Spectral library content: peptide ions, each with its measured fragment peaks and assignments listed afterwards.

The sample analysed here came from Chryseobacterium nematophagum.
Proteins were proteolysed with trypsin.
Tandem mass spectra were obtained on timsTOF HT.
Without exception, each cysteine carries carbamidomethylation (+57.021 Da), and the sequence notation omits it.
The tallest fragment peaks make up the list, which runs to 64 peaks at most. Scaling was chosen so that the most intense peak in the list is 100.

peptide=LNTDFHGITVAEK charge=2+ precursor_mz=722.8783
<pre>
228.1346[1.7] <b2>,
276.1547[2.9] <y2>,
347.1906[2.8] <y3>,
357.1758[1.7],
391.2070[1.7],
435.2217[1.6],
446.2691[1.7] <y4>,
501.7794[2.3],
537.2798[1.7],
547.3084[3.1] <y5>,
579.3206[1.7],
580.3008[1.6],
585.2623[1.6],
601.3198[1.4],
641.3319[1.5],
643.8209[1.4],
651.3156[1.4],
665.3470[4.0],
667.2784[1.7],
671.8262[2.5],
680.4858[1.9],
703.8601[2.8],
705.3683[1.5],
710.3348[1.5] <b6-H2O>,
713.8964[2.4],
717.4109[8.2] <y7>,
718.4337[1.9],
728.3326[4.6] <b6>,
730.3974[1.4],
735.3757[1.7],
781.3857[1.7],
785.3602[1.4] <b7>,
814.4164[1.9],
854.4695[10.1] <y8>,
855.4306[2.6],
862.4009[2.5],
867.3704[1.4],
868.4578[1.6],
880.4572[1.8],
897.4503[2.0],
981.4717[2.8] <b9-H2O>,
987.5507[1.8],
999.4819[2.7] <b9>,
1009.5024[3.7],
1071.5168[1.8],
1107.5566[2.0],
1116.5698[9.2] <y10>,
1117.6202[2.1],
1152.5125[2.7],
1169.5526[1.7],
1169.6055[1.7] <b11>,
1169.6123[2.3],
1181.5723[2.5],
1199.5969[4.4] <y11-H2O>,
1217.6188[19.2] <y11>,
1313.6489[2.6] <y12-H2O>,
1331.6581[11.6] <y12>,
1399.6787[5.6],
1399.7594[2.5],
1403.7268[2.0],
1426.7311[19.6],
1443.7985[19.3],
1444.7457[100.0] <prec>,
1445.7039[13.0]
</pre>
How sure: 99%